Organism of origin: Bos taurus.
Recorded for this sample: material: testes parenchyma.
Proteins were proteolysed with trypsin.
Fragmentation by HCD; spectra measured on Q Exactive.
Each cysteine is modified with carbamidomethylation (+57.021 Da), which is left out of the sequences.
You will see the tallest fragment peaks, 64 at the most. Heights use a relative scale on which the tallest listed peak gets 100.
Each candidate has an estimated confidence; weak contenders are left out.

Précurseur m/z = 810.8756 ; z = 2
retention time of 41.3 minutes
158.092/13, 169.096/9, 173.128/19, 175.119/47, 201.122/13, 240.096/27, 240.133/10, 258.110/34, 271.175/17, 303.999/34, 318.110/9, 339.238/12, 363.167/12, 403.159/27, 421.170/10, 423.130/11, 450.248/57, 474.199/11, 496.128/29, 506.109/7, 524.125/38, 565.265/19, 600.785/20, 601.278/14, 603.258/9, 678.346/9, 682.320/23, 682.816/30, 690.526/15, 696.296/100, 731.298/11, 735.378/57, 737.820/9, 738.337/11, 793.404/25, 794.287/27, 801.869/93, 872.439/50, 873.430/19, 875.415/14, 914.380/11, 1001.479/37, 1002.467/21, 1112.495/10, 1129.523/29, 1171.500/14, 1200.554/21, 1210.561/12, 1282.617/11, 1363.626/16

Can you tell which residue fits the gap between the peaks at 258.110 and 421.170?
The match is tyrosine (Y): gap 163.060, residue mass 163.063.

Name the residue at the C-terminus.
R = arginine.

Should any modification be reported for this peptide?
No, none to report.

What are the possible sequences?
EQYAQEHGLDFQR
Match probability: 0.99

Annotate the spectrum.
158.092 y(1)-NH3
175.119 y(1)
240.096 b(2)-H2O
258.110 b(2)
363.167 QYA internal
403.159 b(3)-H2O
421.170 b(3)
450.248 y(3)
474.199 b(4)-H2O
565.265 y(4)
600.785 y(10) 2+
678.346 y(5)
682.320 y(11) 2+
682.816 y(11) 2+ 13C
731.298 b(6)-H2O
735.378 y(6)
801.869 p-H2O 2+
872.439 y(7)
1001.479 y(8)
1112.495 y(9)-NH3
1129.523 y(9)
1171.500 b(10)
1200.554 y(10)
1363.626 y(11)

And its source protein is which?
Phosphomevalonate kinase (PMVK, Q2KIU2), residues 49 to 61.

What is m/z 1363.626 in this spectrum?
That peak, m/z 1363.626, is y(11): the last 11 residues (YAQEHGLDFQR), charge 1+.

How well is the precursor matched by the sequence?
m/z calculated: 810.8737. Resulting error: +2.4 ppm.

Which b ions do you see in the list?
b2, b3 and b10.